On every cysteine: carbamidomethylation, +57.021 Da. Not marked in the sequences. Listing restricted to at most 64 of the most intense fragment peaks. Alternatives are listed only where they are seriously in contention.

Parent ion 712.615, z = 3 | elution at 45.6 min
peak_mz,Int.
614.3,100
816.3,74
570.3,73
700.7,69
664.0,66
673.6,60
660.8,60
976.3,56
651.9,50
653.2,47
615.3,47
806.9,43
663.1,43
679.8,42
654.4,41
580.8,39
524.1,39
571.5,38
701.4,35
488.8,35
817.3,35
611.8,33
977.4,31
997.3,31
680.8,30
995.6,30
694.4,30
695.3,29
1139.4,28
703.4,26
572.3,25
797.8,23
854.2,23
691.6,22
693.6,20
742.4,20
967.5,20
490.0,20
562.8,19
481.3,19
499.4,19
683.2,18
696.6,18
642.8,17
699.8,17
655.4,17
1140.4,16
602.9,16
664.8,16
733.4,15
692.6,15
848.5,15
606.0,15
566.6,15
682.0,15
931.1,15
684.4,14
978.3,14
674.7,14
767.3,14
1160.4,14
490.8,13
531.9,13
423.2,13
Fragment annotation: y3 at 423.2; y4 at 524.1; y5 at 653.2; y6 at 816.3; y7 at 976.3; y7++ at 488.8; y8 at 1139.4; y8++ at 570.3; y9++ at 606.0; y11++ at 699.8; y15++ at 967.5; b9 at 997.3; b9++ at 499.4; b10 at 1160.4; b10++ at 580.8; b11++ at 660.8; b12++ at 742.4; b13++ at 806.9; b15++ at 931.1; b16++ at 995.6; b10-H3PO4++ at 531.9; b11-H3PO4++ at 611.8; b12-H2O++ at 733.4; b13-H2O++ at 797.8; b14-H2O++ at 848.5; precursor-H3PO4+++ at 679.8; y6 13C at 817.3; y7 13C at 977.4; y8 13C at 1140.4
Likeliest peptide: TTRS[+79.9663]PDTSAYCYETM[+15.9949]EK (confidence 0.80) / T[+79.9663]TRSPDTSAYCYETM[+15.9949]EK (confidence 0.05) / TT[+79.9663]RSPDTSAYCYETM[+15.9949]EK (confidence 0.05)
The doubt is over which residue is modified.
Protein: Microtubule-associated protein 1B (Map1b, P14873); Residues: 2027-2043; Taxon: Mus musculus

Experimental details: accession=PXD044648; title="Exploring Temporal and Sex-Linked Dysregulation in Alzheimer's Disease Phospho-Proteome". The material is from Mus musculus. Proteins were subjected to digestion with trypsin. Acquired on LTQ Orbitrap Elite with CID. Fragment masses are of low resolution, good to about 0.5 m/z.